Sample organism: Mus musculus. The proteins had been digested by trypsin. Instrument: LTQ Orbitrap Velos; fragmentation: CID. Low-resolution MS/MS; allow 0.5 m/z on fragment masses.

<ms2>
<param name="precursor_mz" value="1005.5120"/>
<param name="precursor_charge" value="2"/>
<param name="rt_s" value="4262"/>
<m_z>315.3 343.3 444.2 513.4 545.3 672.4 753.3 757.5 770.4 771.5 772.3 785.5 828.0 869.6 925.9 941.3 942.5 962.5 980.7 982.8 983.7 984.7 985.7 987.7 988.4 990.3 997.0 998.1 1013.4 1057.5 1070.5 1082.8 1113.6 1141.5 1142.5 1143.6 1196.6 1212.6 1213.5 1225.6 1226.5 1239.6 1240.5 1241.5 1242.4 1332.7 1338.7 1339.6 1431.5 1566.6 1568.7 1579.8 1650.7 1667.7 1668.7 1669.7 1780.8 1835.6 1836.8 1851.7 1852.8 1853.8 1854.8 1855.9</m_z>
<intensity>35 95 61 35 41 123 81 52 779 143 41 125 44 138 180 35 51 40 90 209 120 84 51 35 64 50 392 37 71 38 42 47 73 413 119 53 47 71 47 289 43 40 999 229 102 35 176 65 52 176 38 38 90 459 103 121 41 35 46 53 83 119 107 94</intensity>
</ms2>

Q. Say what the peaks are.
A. 545.3 [y5] | 770.4 [y7 +PQ] | 869.6 [y8 +V] | 1225.6 [y10 +C(nem)Q] | 1338.7 [y11 +L] | 1566.6 [y12 +C(nem)] | 1667.7 [y13 +T] | 343.3 [b1 +(tmt)-I] | 444.2 [b2 +T] | 672.4 [b3 +C(nem)] | 785.5 [b4 +L] | 1013.4 [b5 +C(nem)] | 1141.5 [b6 +Q] | 1240.5 [b7 +V] | 1579.8 [b10 +PQN] | 1650.7 [b11 +A] | 753.3 [y7-NH3] | 315.3 [a1] | 757.5 [a4] | 1113.6 [a6] | 1212.6 [a7] | 997.0 [precursor-H2O^2] | 771.5 [y7 13C] | 1142.5 [b6 13C] | 1226.5 [y10 13C] | 1241.5 [b7 13C] | 1339.6 [y11 13C] | 1668.7 [y13 13C]

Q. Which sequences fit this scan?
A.
- (tmt)-ITC(nem)LC(nem)QVPQNAANR (high)

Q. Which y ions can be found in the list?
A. y5, y7, y8, y10, y11, y12 and y13.

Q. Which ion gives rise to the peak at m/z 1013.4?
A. The peak at m/z 1013.4 is b5: the first 5 residues (ITCLC), charge 1+.